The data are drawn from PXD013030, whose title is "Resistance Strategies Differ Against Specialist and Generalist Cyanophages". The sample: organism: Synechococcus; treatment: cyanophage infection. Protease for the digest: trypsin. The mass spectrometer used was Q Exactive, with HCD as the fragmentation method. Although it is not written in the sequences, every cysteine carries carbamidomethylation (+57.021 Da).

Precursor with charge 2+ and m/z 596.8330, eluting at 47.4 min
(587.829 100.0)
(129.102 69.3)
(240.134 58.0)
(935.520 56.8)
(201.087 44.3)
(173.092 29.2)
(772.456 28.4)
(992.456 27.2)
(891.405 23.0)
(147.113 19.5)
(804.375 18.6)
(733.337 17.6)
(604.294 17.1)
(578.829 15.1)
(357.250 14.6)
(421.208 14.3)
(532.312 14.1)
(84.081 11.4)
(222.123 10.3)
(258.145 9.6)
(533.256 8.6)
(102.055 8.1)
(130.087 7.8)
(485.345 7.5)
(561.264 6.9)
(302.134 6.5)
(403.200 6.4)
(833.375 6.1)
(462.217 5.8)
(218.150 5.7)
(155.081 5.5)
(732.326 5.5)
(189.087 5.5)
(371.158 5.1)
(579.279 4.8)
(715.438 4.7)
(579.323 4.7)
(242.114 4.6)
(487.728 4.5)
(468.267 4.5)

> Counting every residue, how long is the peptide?
10 residues.

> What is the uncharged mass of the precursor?
1191.651 Da, obtained as 2 × (m/z − 1.00728).

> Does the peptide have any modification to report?
No, nothing to report.

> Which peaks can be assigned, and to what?
84.081: immonium K-17
102.055: a1
129.102: y1-18
130.087: y1-17
147.113: y1
240.134: b2-18
258.145: b2
357.250: y3
403.200: b3-18
421.208: b3
468.267: y8^2+
485.345: y4
532.312: y9^2+
561.264: b5-18
579.279: b5
587.829: parent-18^2+
715.438: y6
772.456: y7
935.520: y8

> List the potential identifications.
EKYGTEKPLK
Probability: 0.99

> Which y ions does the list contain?
y1, y3, y4, y6, y7, y8 and y9.

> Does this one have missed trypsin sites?
1, C-terminal to K2.

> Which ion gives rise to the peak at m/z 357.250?
Identity of m/z 357.250: y3 - the last 3 residues (PLK), charge 1+.